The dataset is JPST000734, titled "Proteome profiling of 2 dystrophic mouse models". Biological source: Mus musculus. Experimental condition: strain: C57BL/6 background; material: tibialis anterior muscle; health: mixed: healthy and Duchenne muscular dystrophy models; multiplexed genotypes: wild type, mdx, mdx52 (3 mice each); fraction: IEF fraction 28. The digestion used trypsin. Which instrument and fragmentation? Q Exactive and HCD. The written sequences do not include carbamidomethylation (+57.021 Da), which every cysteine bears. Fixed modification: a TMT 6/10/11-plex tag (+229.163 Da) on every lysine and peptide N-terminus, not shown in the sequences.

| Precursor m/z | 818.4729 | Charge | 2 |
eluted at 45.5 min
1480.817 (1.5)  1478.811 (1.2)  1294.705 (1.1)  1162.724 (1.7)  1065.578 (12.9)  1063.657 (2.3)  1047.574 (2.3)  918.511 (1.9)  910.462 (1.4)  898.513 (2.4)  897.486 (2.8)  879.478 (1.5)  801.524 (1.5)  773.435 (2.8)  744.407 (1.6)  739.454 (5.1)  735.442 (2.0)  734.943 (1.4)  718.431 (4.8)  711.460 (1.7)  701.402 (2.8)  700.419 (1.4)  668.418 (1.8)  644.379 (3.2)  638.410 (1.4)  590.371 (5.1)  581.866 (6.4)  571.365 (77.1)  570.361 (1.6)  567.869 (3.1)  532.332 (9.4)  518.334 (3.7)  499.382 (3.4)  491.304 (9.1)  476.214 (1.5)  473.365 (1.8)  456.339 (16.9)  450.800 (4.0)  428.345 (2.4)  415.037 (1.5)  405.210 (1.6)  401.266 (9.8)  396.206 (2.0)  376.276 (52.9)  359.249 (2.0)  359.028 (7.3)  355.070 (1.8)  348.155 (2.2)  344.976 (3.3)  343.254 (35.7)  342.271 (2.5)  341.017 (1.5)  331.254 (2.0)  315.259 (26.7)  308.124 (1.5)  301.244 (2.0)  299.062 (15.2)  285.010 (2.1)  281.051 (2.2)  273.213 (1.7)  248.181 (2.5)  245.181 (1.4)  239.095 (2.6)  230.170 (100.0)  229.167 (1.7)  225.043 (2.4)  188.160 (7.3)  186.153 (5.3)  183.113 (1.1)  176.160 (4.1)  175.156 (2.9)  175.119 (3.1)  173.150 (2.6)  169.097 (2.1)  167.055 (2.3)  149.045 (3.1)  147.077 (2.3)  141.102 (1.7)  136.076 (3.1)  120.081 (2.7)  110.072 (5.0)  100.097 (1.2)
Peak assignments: none made
Sequence: unknown
Precursor neutral mass: 1634.931 Da